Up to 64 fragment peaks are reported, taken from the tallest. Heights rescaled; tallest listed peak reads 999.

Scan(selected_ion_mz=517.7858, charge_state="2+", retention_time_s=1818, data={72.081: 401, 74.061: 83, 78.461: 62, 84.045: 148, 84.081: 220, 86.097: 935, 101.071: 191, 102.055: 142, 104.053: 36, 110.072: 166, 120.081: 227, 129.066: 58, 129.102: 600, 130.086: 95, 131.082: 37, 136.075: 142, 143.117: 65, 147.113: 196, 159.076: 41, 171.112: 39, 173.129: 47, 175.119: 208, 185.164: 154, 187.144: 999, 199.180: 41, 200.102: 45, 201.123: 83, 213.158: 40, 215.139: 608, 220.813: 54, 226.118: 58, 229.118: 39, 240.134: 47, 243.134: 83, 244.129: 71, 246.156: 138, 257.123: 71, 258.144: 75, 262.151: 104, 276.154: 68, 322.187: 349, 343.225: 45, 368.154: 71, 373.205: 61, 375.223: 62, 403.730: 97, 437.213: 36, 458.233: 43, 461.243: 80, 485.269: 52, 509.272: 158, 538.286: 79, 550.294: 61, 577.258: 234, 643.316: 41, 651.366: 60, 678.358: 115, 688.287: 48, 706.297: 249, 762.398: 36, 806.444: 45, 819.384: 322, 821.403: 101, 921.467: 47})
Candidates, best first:
  IDKQIDFR (99%)
Modifications: none
Theoretical neutral mass: 1033.5556 Da
Error: +1.4 ppm
Matched intensity: 33%
Bond coverage: 7 of 7
Protein match: Desmoplakin (DSP, P15924)
Taxon: Homo sapiens
Order not shown by the fragments: none
Annotated peaks: 175.119 y1; 322.187 y2; 437.213 y3; 550.294 y4; 678.358 y5; 806.444 y6; 403.730 y6^2+; 921.467 y7; 461.243 y7^2+; 229.118 b2; 485.269 b4; 201.123 a2; 509.272 precursor-NH3^2+; 84.045 imm Q-NH3; 84.081 imm K-NH3; 86.097 imm L/I; 101.071 imm Q; 120.081 imm F

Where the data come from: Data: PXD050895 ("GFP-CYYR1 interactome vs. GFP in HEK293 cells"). The sample derives from Homo sapiens. The sample: strain: HEK293; material: cell lysate; extract: GFP-Trap affinity pull-down. Cleavage enzyme: trypsin. Peptides were fragmented with HCD and the spectra were recorded on Q Exactive HF-X.